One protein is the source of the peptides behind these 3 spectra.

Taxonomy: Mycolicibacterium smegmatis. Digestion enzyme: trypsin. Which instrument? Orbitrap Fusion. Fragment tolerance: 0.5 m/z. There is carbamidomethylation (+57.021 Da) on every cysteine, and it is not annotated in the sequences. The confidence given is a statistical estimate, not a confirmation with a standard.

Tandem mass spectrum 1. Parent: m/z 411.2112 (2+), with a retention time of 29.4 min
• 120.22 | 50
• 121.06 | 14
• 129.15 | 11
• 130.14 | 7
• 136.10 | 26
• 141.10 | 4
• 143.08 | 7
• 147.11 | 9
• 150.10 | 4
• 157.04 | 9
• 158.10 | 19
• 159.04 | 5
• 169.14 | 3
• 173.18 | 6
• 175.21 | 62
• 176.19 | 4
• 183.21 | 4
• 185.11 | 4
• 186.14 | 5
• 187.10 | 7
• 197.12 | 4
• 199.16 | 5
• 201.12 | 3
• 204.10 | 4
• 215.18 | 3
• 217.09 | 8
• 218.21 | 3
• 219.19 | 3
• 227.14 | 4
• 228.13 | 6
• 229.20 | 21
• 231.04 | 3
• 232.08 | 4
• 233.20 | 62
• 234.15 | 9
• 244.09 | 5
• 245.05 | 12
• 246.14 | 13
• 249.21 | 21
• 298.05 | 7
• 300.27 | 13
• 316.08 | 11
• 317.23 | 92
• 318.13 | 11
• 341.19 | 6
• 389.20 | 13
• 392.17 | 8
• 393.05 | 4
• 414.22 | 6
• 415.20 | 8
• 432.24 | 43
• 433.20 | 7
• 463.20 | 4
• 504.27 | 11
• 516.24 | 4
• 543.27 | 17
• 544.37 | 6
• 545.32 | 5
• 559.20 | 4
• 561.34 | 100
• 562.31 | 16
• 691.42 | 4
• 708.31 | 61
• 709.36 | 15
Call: LFEDAAR
Posterior probability: 99%
Other contenders: none in contention
Peak annotations:
120.22,immonium F
157.04,y1-H2O
158.10,y1-NH3
175.21,y1
217.09,y4(2+)
228.13,y2-H2O
229.20,y2-NH3
233.20,a2
246.14,y2
300.27,y3-NH3
317.23,y3
414.22,y4-H2O
415.20,y4-NH3
432.24,y4
433.20,y4+i
543.27,y5-H2O
544.37,y5-H2O+i
561.34,y5
562.31,y5+i
691.42,y6-NH3
708.31,y6
709.36,y6+i

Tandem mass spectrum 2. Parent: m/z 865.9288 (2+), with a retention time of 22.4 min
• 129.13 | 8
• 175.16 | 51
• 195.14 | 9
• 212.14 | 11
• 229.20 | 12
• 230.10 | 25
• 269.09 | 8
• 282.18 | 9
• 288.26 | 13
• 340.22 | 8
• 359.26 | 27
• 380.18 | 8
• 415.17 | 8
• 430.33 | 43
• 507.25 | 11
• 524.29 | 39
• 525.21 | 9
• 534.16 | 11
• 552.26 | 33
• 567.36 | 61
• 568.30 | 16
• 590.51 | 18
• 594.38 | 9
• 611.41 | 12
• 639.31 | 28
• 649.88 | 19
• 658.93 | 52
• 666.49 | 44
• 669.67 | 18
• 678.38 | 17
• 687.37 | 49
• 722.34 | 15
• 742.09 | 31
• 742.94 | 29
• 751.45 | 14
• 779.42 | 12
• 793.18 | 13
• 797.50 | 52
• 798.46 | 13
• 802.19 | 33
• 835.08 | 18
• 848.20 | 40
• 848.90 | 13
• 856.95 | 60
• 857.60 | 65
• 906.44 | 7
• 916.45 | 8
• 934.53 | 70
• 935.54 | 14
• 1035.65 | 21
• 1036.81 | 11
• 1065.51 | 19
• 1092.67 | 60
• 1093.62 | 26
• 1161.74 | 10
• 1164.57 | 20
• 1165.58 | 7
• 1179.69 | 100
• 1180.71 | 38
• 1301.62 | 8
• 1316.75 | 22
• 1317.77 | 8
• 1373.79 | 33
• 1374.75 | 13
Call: GATQGHSGTHMVHAALR
Posterior probability: 99%
Other contenders: none in contention
Peak annotations:
129.13,b2
175.16,y1
212.14,b3-H2O
230.10,b3
288.26,y2
340.22,b4-H2O
359.26,y3
415.17,b5
430.33,y4
552.26,b6
567.36,y5
568.30,y5+i
590.51,y11(2+)
611.41,a7
639.31,b7
649.88,y12-H2O(2+)
658.93,y12(2+)
666.49,y6
678.38,b8-H2O
687.37,y13(2+)
722.34,b15(2+)
751.45,y14(2+)
779.42,b9-H2O or y7-H2O
797.50,y7
798.46,y7+i
802.19,y15(2+)
856.95,precursor-H2O(2+)
906.44,a10
916.45,b10-H2O
934.53,y8
935.54,y8+i
1035.65,y9
1036.81,y9+i
1065.51,b11
1092.67,y10
1093.62,y10+i
1161.74,y11-H2O
1164.57,b12
1165.58,b12+i
1179.69,y11
1180.71,y11+i
1301.62,b13
1316.75,y12
1317.77,y12+i
1373.79,y13
1374.75,y13+i

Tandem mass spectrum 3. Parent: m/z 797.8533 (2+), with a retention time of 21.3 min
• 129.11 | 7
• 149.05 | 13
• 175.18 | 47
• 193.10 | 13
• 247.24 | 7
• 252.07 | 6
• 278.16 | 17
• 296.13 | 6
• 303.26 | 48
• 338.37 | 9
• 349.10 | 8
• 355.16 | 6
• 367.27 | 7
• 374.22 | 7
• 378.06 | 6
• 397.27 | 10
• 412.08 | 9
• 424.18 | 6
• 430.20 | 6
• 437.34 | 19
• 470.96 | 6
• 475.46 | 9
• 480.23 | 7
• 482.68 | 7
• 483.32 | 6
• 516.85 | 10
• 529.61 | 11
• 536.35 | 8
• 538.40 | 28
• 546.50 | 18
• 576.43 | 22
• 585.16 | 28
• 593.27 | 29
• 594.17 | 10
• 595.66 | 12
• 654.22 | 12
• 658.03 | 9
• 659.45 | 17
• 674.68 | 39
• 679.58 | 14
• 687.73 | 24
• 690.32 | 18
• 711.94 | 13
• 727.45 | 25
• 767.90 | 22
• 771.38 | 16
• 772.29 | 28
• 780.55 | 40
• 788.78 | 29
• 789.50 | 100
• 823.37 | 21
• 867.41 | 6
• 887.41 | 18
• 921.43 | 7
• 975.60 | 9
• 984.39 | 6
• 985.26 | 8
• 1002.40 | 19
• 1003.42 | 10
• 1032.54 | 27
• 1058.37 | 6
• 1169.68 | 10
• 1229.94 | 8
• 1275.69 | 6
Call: GYGAGNHDDDVRYR
Posterior probability: 99%
Other contenders: none in contention
Peak annotations:
175.18,y1
193.10,a2
278.16,b3
349.10,b4
538.40,y8(2+)
576.43,y4-NH3
593.27,y4
594.17,y4+i
659.45,y11(2+)
690.32,y5-H2O
772.29,b8
788.78,precursor-H2O(2+)
823.37,y6
887.41,b9
921.43,y7-NH3
984.39,b10-H2O
985.26,b10-NH3
1002.40,b10
1003.42,b10+i

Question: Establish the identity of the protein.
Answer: Alanine--tRNA ligase (alaS, A0QWQ4).

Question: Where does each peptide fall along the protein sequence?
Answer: GYGAGNHDDDVRYR (267-280), LFEDAAR (375-381), GATQGHSGTHMVHAALR (575-591).

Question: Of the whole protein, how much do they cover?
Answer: Coverage 4% (38/896 residues).